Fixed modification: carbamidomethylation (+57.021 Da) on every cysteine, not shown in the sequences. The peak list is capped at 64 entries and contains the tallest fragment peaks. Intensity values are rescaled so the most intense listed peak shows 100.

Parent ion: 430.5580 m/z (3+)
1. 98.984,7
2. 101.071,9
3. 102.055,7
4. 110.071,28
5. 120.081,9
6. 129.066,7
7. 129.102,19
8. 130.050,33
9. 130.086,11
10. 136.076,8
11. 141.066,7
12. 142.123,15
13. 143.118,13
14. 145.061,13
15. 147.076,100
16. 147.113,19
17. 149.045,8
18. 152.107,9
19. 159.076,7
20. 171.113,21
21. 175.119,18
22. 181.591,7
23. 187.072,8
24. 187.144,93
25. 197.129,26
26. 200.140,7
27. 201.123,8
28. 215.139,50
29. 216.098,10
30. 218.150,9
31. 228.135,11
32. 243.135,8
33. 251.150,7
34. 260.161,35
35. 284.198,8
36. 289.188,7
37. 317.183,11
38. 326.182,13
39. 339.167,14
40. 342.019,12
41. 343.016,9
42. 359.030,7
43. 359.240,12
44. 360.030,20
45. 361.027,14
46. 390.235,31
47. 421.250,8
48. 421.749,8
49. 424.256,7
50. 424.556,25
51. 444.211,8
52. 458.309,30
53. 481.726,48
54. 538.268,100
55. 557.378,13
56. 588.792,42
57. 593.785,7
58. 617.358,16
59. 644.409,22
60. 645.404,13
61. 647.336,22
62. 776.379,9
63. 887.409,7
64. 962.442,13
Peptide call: LTIGEGQQHHLG 0.90
Modifications: none
Elemental formula: C55H88N18O18
Calculated monoisotopic mass: 1288.6524 Da
Share of listed intensity explained: 42%
Bonds covered: 5 of 11
Neutral mass: 1288.652 Da
Stretches of unproven order: G4-E5, G6-H9, H10-G12
Interpreted peaks: immonium Q at 101.071 | immonium E at 102.055 | immonium H at 110.071 | y2-H2O at 171.113 | a2 at 187.144 | b2-H2O at 197.129 | b2 at 215.139 | y3 at 326.182 | p-H2O+++ at 424.556 | y8-H2O++ at 444.211 | y9++ at 481.726 | y10++ at 538.268 | y11++ at 588.792 | y7 at 776.379 | y8-H2O at 887.409 | y9 at 962.442

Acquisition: The sample analysed here came from Homo sapiens. The sample: material: sural nerve tissue, fresh frozen; extract: RIPA buffer then 8 M urea, Bullet Blender; dose: 4700 µg tissue. The enzyme used for digestion was trypsin. Data were collected with HCD fragmentation on Orbitrap Eclipse.